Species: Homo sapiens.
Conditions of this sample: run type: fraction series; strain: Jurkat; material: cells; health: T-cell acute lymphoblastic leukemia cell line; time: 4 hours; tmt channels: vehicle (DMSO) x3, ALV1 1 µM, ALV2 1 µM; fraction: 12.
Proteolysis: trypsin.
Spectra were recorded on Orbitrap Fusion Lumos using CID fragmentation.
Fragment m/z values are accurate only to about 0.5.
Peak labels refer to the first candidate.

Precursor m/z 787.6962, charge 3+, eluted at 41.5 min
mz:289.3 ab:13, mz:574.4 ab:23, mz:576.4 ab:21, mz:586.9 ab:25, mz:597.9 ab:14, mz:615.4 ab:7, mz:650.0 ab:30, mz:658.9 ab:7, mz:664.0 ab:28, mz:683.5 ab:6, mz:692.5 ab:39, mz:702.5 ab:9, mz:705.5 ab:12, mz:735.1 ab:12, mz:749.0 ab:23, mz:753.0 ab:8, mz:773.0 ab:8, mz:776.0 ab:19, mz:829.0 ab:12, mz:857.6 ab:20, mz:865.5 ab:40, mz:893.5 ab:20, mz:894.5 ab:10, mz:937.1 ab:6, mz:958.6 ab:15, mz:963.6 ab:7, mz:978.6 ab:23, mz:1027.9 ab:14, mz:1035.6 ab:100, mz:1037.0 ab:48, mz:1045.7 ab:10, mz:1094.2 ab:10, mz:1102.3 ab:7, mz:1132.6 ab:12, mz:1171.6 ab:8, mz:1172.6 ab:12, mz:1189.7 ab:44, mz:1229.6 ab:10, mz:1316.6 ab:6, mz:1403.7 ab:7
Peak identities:
| m/z | ion |
|---|---|
| 289.3 | y2 +NR |
| 576.4 | y5 +SAE |
| 705.5 | y6 +E |
| 865.5 | y7 +C(+57.02) |
| 978.6 | y8 +L |
| 1035.6 | y9 +G |
| 1172.6 | y10 +H |
| 586.9 | y10++ |
| 1229.6 | y11 +G |
| 615.4 | y11++ |
| 1316.6 | y12 +S |
| 658.9 | y12++ |
| 1403.7 | y13 +S |
| 702.5 | y13++ |
| 753.0 | y14++ +T |
| 574.4 | b3 +(+229.16)-ENT |
| 857.6 | b5 +PW |
| 958.6 | b6 +T |
| 1045.7 | b7 +S |
| 1132.6 | b8 +S |
| 1189.7 | b9 +G |
| 664.0 | b10++ +H |
| 692.5 | b11++ +G |
| 749.0 | b12++ +L |
| 829.0 | b13++ +C(+57.02) |
| 893.5 | b14++ +E |
| 937.1 | b15++ +S |
| 1037.0 | b17++ +AE |
| 1094.2 | b18++ +N |
| 650.0 | y12-H2O++ |
| 1171.6 | b9-H2O |
| 683.5 | b11-H2O++ |
| 963.6 | b16-H2O++ |
Matches: {"(+229.16)-ENTPWTSSGHGLC(+57.02)ESAENR": "secure"}
PTMs: a TMT 6/10/11-plex tag on the N-terminus and carbamidomethylation on C13
Formula: C94[13C]4H150N29[15N]O36S
Theoretical neutral mass: 2360.0654 Da
Source protein: G patch domain-containing protein 2-like (GPATCH2L, Q9NWQ4)
Position in protein: 173-191
Organism: Homo sapiens
Measured neutral mass: 2360.067 Da